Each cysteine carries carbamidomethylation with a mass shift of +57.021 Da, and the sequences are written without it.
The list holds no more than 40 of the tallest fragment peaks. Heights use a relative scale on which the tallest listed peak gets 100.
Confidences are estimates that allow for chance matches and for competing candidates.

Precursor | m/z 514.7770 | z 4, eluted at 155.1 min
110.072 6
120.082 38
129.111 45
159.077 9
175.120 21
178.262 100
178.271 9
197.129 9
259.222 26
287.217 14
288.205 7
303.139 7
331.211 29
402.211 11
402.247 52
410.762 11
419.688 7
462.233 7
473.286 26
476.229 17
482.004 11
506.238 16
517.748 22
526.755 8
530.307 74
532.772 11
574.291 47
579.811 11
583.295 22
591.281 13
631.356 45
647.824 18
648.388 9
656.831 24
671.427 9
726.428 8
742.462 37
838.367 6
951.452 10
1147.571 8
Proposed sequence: LPGDHHFFITFLTGAAGVR, 0.99
Mods: none; Monoisotopic mass: 2055.0690 Da; Bond coverage: 10 of 18; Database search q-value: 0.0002; Organism: Rhizobium etli; Observed mass: 2055.079 Da; Stretches of unproven order: L1-F8, G17-V18
Annotation:
110.072: immonium H
120.082: immonium F
159.077: internal TG
175.120: y1
331.211: y3
402.247: y4
473.286: y5
476.229: b8^2
530.307: y6
532.772: b9^2
574.291: b10-H2O^2
583.295: b10^2
631.356: y7
647.824: b11-H2O^2
656.831: b11^2
726.428: y8-H2O
951.452: b8
1147.571: b10-H2O

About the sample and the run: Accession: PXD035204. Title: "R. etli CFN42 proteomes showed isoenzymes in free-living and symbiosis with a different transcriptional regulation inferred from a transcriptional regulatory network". The biological source of the sample is Rhizobium etli CFN 42. Recorded for this sample: strain: CFN42; material: bacteroids from root nodules; setting: symbiosis with Phaseolus vulgaris; time: 18 days post-inoculation. Digested with trypsin. Mass spectrometer LTQ, fragmentation HCD.